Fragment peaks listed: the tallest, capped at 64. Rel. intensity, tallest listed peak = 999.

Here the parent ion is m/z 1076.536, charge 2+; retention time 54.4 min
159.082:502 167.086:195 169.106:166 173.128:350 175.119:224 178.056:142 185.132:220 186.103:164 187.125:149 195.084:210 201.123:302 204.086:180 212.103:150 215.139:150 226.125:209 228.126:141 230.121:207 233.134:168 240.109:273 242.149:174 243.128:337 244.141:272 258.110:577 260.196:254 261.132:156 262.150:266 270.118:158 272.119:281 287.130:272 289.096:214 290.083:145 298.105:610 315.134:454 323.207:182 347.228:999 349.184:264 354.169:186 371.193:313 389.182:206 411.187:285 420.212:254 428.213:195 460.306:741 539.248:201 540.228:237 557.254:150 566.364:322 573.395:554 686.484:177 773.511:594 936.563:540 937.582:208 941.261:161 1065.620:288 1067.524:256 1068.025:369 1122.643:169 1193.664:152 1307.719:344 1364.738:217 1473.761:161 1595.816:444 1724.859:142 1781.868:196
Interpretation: QE[+57.0215]IEC[+57.0215]QNQEYSLLLSIK (low, 60%) / QEIE[+57.0215]C[+57.0215]QNQEYSLLLSIK (very low, 5%)
Ion assignments, assuming the first:
mz,ion
347.228,y3
460.306,y4
298.105,b2-NH3
773.511,y7
258.110,internal QE
573.395,y5
936.563,y8
315.134,b2
1595.816,y13
1068.025,parent-NH3^2
173.128,internal SL-CO
1307.719,y11
201.123,internal SL
1065.620,y9
411.187,b3-NH3
287.130,a2
1067.524,parent-H2O^2
260.196,y2
540.228,b4-NH3
289.096,internal C[+57.0215]Q
539.248,b4-H2O
428.213,b3
686.484,y6
1193.664,y10
557.254,b4
1724.859,y14

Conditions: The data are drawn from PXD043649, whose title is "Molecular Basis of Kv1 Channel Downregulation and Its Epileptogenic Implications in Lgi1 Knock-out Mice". The origin of the sample is Mus musculus. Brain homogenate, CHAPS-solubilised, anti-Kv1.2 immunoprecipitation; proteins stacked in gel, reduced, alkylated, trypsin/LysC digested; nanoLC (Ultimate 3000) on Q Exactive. The proteins were cleaved with trypsin. The experiment used Q Exactive as its mass spectrometer.